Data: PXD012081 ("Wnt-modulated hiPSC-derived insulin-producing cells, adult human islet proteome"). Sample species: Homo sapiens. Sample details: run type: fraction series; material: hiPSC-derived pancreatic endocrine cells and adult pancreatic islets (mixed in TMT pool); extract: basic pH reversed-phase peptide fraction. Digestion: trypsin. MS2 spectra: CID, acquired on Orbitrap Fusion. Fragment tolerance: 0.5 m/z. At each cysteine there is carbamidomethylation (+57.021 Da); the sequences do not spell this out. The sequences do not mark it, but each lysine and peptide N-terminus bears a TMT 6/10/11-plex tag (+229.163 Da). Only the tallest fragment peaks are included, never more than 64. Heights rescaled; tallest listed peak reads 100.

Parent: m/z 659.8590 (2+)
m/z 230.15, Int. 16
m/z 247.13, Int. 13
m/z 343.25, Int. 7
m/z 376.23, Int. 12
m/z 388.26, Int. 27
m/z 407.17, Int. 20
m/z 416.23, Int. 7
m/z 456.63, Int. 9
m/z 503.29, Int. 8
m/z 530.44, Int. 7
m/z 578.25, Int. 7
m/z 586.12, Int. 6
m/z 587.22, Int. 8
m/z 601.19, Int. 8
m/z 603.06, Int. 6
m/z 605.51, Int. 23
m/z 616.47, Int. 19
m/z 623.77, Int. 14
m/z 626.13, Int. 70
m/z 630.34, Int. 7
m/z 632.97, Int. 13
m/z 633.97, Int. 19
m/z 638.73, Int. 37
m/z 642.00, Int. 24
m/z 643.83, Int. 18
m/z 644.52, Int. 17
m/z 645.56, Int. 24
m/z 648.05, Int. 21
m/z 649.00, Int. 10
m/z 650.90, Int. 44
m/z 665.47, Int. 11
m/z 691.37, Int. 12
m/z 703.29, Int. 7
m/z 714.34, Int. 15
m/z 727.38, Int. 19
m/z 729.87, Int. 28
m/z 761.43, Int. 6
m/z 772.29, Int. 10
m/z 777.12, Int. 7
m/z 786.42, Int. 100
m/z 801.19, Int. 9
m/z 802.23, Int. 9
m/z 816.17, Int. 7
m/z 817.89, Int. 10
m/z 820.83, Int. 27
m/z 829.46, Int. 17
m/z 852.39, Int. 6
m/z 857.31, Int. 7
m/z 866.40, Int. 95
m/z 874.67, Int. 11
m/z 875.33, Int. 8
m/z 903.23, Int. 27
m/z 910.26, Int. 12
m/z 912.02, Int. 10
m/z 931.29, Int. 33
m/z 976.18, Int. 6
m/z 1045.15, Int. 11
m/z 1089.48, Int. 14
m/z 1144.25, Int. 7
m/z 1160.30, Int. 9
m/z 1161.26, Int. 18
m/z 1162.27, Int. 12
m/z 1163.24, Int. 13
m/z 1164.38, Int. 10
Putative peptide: WSLWEGGVR [90%]
Elemental formula: C59[13C]4H92N15[15N]O15; Precursor mass error: +0.1 ppm; Matched intensity: 17%; Bond coverage: 5 of 8; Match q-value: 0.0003; Protein's organism: Homo sapiens
Fragment annotation:
m/z 230.15, Int. 16 [n/a]
m/z 247.13, Int. 13 [n/a]
m/z 343.25, Int. 7 [y6-H2O++]
m/z 376.23, Int. 12 [n/a]
m/z 388.26, Int. 27 [y4+ or a1+]
m/z 407.17, Int. 20 [n/a]
m/z 416.23, Int. 7 [b1+]
m/z 456.63, Int. 9 [n/a]
m/z 503.29, Int. 8 [b2+]
m/z 530.44, Int. 7 [n/a]
m/z 578.25, Int. 7 [n/a]
m/z 586.12, Int. 6 [n/a]
m/z 587.22, Int. 8 [n/a]
m/z 601.19, Int. 8 [n/a]
m/z 603.06, Int. 6 [n/a]
m/z 605.51, Int. 23 [n/a]
m/z 616.47, Int. 19 [b3+]
m/z 623.77, Int. 14 [n/a]
m/z 626.13, Int. 70 [n/a]
m/z 630.34, Int. 7 [n/a]
m/z 632.97, Int. 13 [n/a]
m/z 633.97, Int. 19 [n/a]
m/z 638.73, Int. 37 [n/a]
m/z 642.00, Int. 24 [n/a]
m/z 643.83, Int. 18 [n/a]
m/z 644.52, Int. 17 [n/a]
m/z 645.56, Int. 24 [n/a]
m/z 648.05, Int. 21 [n/a]
m/z 649.00, Int. 10 [n/a]
m/z 650.90, Int. 44 [prec-H2O++]
m/z 665.47, Int. 11 [n/a]
m/z 691.37, Int. 12 [n/a]
m/z 703.29, Int. 7 [y6+]
m/z 714.34, Int. 15 [n/a]
m/z 727.38, Int. 19 [n/a]
m/z 729.87, Int. 28 [n/a]
m/z 761.43, Int. 6 [n/a]
m/z 772.29, Int. 10 [n/a]
m/z 777.12, Int. 7 [n/a]
m/z 786.42, Int. 100 [n/a]
m/z 801.19, Int. 9 [n/a]
m/z 802.23, Int. 9 [b4+]
m/z 816.17, Int. 7 [y7+]
m/z 817.89, Int. 10 [n/a]
m/z 820.83, Int. 27 [n/a]
m/z 829.46, Int. 17 [n/a]
m/z 852.39, Int. 6 [n/a]
m/z 857.31, Int. 7 [n/a]
m/z 866.40, Int. 95 [n/a]
m/z 874.67, Int. 11 [n/a]
m/z 875.33, Int. 8 [n/a]
m/z 903.23, Int. 27 [y8+]
m/z 910.26, Int. 12 [n/a]
m/z 912.02, Int. 10 [n/a]
m/z 931.29, Int. 33 [b5+]
m/z 976.18, Int. 6 [n/a]
m/z 1045.15, Int. 11 [n/a]
m/z 1089.48, Int. 14 [n/a]
m/z 1144.25, Int. 7 [n/a]
m/z 1160.30, Int. 9 [n/a]
m/z 1161.26, Int. 18 [n/a]
m/z 1162.27, Int. 12 [n/a]
m/z 1163.24, Int. 13 [n/a]
m/z 1164.38, Int. 10 [n/a]